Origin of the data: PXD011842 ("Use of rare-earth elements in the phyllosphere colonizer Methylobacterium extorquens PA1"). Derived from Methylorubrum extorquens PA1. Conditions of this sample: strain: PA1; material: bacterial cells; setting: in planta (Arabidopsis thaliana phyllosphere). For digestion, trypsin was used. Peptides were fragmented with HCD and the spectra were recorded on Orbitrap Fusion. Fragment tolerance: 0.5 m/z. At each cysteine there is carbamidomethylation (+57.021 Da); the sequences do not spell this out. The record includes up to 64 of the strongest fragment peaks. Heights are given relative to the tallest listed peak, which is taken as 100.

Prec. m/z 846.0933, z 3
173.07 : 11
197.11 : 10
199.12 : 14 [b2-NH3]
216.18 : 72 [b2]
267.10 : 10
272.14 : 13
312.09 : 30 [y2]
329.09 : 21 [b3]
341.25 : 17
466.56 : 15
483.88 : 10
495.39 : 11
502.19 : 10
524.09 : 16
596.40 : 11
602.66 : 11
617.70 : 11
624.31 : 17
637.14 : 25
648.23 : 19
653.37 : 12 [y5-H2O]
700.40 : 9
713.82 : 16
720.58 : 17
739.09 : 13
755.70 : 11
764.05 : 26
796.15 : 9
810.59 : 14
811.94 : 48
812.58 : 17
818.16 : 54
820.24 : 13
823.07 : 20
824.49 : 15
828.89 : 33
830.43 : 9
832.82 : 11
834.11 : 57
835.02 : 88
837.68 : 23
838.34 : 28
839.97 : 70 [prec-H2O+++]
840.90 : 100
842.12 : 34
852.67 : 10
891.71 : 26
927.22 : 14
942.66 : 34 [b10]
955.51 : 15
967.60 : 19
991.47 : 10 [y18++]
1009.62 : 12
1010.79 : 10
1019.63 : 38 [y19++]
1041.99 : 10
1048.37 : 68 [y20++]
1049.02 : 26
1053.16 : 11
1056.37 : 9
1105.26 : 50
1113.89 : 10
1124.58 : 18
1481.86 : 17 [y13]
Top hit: SQILGGVVMGIGSALHEESMLDHR
Reliability: very likely, 90%
Modifications: none
Elemental formula: C107H178N32O35S2
Monoisotopic mass: 2535.2574 Da
Precursor mass error: +0.3 ppm
Share of listed intensity explained: 26%
Cleavages seen: 8 of 23
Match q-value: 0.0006
Precursor neutral mass: 2535.258 Da
Order taken from the database: S1-Q2, V7-G10, G12-D22, H23-R24